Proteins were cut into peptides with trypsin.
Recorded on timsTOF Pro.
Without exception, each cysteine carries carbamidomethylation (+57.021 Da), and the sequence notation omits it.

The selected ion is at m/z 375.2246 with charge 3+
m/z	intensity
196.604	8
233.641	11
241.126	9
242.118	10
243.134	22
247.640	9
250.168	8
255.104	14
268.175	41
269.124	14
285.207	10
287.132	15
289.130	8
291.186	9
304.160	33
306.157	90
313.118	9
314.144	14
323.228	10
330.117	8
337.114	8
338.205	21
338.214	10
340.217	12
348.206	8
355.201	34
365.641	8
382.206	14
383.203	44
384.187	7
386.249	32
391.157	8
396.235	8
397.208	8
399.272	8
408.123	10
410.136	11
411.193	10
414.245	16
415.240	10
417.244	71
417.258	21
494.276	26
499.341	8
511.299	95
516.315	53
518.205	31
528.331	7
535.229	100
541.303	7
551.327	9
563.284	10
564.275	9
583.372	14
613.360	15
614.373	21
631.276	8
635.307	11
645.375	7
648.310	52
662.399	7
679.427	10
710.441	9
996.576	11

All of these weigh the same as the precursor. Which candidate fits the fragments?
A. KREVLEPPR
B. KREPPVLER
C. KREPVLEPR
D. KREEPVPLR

Answer B: KREPPVLER. For the b and y ions, the match counts are 2 for A, 7 for B, 4 for C and 2 for D.

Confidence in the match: confident, 99%
Ion assignments:
247.64 b4-NH3 2+
268.18 b2-NH3
285.21 b2
287.13 y2-NH3
304.16 y2
383.20 internal REP
386.25 a3
396.24 b3-H2O
414.25 b3
417.24 y3
494.28 b4-NH3
511.30 b4
516.32 y4
613.36 y5